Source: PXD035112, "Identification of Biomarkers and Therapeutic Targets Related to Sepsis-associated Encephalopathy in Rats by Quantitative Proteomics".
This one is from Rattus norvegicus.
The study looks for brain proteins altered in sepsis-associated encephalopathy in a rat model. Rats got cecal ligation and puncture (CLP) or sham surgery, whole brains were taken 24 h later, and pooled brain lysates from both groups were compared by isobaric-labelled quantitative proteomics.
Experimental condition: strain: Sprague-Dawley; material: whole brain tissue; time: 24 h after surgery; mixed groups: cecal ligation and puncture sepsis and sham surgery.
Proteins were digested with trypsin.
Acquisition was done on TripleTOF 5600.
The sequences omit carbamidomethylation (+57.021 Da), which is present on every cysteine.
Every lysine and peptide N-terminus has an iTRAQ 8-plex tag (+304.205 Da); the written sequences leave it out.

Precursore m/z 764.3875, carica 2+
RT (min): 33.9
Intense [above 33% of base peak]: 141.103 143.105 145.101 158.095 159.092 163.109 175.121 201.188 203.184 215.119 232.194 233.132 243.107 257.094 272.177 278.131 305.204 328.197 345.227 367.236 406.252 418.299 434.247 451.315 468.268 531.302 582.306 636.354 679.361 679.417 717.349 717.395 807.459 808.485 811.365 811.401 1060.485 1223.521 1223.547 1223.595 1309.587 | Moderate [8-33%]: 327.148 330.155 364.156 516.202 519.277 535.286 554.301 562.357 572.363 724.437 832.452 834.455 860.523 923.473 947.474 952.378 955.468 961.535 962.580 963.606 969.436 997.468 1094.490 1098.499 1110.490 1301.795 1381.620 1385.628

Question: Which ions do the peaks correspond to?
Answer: 175.121: y1, 345.227: y3, 531.302: y4, 717.395: y5, 1060.485: y8, 468.268: b1, 811.401: b4, 997.468: b5, 158.095: y1-NH3, 328.197: y3-NH3, 159.092: immonium W

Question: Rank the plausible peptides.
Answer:
1. YNNDWWIGR [strong, 95%]

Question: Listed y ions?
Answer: y1, y3, y4, y5 and y8.

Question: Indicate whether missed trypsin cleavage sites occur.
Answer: Missed sites: 0.